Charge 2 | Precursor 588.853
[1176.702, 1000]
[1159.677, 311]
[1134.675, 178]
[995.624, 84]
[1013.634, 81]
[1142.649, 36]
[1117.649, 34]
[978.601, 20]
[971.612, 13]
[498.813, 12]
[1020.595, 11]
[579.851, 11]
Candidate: RIRKGRVEY
Confidence: very likely, 90%
Modified residues: none
Monoisotopic mass: 1175.6887 Da
Bonds covered: 2 of 8
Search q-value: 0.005
Protein match: E3 SUMO-protein ligase CBX4 (CBX4, O00257)
Location: 20-28
Species: Homo sapiens
Measured neutral mass: 1175.691 Da
Order not fixed by the main ion series: I2-E8
Matched peaks: p-H2O++ = 579.851; b8-NH3+ = 978.601; b8+ = 995.624; y8+ = 1020.595; p+ = 1176.702

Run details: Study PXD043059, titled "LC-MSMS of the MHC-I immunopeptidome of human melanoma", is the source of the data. The sample was sourced from Homo sapiens. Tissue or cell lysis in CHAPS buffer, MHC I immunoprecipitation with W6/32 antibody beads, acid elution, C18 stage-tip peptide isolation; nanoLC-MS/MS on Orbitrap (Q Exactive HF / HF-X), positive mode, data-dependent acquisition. Sample details: extract: MHC class I immunoprecipitated peptides. Take into account that no protease digestion was applied to these peptides.